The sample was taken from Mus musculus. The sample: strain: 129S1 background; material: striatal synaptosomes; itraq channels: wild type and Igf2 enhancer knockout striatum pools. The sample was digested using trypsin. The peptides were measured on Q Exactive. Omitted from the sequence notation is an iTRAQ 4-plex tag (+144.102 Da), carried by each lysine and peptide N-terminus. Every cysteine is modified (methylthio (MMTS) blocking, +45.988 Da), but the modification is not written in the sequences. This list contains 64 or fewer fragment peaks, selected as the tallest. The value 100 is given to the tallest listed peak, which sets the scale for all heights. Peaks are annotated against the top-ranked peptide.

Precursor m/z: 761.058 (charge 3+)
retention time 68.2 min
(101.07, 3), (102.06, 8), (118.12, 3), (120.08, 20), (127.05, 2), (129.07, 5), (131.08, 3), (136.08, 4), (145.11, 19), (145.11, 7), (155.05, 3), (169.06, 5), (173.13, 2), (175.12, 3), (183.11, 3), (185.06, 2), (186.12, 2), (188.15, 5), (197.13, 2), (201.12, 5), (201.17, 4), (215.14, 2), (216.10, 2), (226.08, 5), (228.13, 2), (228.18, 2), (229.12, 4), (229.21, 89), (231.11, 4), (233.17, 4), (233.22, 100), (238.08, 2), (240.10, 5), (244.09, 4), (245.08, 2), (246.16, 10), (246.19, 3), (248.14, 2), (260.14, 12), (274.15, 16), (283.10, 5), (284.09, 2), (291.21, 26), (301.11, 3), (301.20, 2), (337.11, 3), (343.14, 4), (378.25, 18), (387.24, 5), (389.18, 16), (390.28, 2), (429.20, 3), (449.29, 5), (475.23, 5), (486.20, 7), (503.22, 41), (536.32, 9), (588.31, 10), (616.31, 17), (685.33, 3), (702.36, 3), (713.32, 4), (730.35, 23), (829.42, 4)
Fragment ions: 291.21 y1, 378.25 y2, 449.29 y3, 536.32 y4, 274.15 b1, 389.18 b2, 503.22 b3, 616.31 b4, 730.35 b5, 829.42 b6, 486.20 b3-NH3, 713.32 b5-NH3, 246.16 a1, 475.23 a3, 588.31 a4, 702.36 a5, 283.10 internal-EGN-H2O, 301.11 internal-EGN, 101.07 Q immonium, 102.06 E immonium, 120.08 F immonium, 145.11 whole tag
Likeliest peptide: EDNINVVEGNEQFISASK - almost certain, 99%
PTMs: only the fixed ones
Elemental formula: C92[13C]6H157N25[15N]2O35
Matched intensity: 45%
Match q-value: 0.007
Protein match: Serine protease 1 (PRSS1, P00760)
Taxon: Bos taurus
Neutral mass: 2280.152 Da